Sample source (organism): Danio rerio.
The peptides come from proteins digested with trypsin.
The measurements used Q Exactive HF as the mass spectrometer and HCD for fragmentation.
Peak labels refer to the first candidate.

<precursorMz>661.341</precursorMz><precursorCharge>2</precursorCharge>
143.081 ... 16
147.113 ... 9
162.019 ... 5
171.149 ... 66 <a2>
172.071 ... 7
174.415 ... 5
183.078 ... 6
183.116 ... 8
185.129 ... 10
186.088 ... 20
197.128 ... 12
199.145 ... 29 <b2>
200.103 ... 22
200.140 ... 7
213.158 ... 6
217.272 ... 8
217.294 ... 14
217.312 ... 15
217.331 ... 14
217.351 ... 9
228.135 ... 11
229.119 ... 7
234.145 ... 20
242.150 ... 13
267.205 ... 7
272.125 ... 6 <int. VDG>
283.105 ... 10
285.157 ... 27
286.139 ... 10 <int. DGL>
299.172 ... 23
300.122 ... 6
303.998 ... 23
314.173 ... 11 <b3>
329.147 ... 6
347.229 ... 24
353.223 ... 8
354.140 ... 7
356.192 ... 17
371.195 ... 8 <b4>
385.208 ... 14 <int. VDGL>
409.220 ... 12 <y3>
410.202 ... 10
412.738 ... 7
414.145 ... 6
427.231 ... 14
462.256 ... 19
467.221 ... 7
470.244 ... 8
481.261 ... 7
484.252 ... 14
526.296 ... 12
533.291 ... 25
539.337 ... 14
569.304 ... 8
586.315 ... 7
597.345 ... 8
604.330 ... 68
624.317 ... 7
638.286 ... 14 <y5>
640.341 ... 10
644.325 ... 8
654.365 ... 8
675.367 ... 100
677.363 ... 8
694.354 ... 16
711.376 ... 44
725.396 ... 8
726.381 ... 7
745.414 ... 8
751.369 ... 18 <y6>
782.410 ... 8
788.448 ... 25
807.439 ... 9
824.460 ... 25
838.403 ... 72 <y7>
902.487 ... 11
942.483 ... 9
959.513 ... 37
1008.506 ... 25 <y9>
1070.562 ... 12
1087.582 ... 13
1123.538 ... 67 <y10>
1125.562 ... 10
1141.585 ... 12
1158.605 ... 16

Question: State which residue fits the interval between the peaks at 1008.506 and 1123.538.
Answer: For a gap of 115.032, the match is aspartate (D), with residue mass 115.027.

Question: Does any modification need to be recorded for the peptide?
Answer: No, none to report.

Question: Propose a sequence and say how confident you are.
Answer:
#1 VVDGLSINDFSR | 0.99
Further peaks fit a co-eluting peptide: AAVGQVNAIAQGNLAAADLSK, charge 3, m/z 661.36; its peaks: 143.081 -> b2, 147.113 -> y1, 234.145 -> y2, 242.150 -> b3, 299.172 -> b4, 347.229 -> y3, 427.231 -> b5, 462.256 -> y4, 526.296 -> b6, 533.291 -> y5, 604.330 -> y6, 640.341 -> b7, 675.367 -> y7, 711.376 -> b8, 788.448 -> y8, 824.460 -> b9, 959.513 -> y10, 1087.582 -> y11, 1158.605 -> y12